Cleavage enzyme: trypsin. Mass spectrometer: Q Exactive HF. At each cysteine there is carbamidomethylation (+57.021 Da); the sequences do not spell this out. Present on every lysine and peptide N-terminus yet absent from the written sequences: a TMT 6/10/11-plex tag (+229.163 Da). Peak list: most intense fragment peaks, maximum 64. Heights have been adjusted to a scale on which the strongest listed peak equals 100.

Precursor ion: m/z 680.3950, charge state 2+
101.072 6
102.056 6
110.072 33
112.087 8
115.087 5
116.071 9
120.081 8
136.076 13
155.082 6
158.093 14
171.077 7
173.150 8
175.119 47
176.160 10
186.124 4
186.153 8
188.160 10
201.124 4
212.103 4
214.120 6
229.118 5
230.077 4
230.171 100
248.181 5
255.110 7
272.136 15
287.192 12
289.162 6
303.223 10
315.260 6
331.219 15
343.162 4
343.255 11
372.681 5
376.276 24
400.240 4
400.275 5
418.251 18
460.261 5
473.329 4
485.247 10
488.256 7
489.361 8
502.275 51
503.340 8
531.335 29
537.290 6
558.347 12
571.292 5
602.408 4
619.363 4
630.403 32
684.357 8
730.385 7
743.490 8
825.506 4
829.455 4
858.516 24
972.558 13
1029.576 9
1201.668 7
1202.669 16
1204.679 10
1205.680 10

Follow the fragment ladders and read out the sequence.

With a charge of 2+, the precursor at m/z 680.3950 amounts to 1358.775 Da as a neutral molecule.

The y ladder begins at 19.018 (water plus a proton) and is read from the C-terminus:
y1 175.119: +156.101 = R
y2 289.162: +114.043 = N
y4 502.275: +213.113 = a gap consistent with G + R, or N + V
y6 730.385: +228.110 = a gap consistent with D + L/I, or E + V, or M + P
y7 829.455: +99.070 = V
y9 1029.576: +200.121 = a gap consistent with L/I + S, or T + V
Step from the last y ion to MH+: 330.21 = T with the terminal +229.16

Take a proton (1.007) as the start and read the b series from the N-terminus:
b1 331.219: +330.212 = T with the terminal +229.16
b2 418.251: +87.032 = S
b3 531.335: +113.084 = L/I
b4 630.403: +99.068 = V
b5 743.490: +113.087 = L/I
b6 858.516: +115.026 = D
b7 972.558: +114.042 = N
Spacing between the final b ion and MH+ minus water: 369.21 = a gap, not read here

The complement of y 289.162 lies 99.07 from b 972.558: V

matched_peptide = TSLVLDNVNR; calculated_mass = 1358.772 Da. The ladders do not distinguish L from I.

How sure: very high, 99%
Peak assignments: tag ion at 230.171 | y4 at 502.275 | y1 at 175.119 | b4 at 630.403 | b3 at 531.335 | b6 at 858.516 | b2 at 418.251 | b1 at 331.219 | y2-17 at 272.136 | y1-17 at 158.093 | b7 at 972.558 | y4-17 at 485.247 | a1 at 303.223 | y9 at 1029.576 | immonium R-17 at 112.087 | a3 at 503.340 | b5 at 743.490 | y6 at 730.385 | y2 at 289.162 | NV internal at 214.120 | LD internal at 229.118 | NV-28 internal at 186.124 | DN internal at 230.077 | LDN internal at 343.162 | SL internal at 201.124 | a4 at 602.408 | b2-18 at 400.240 | y7 at 829.455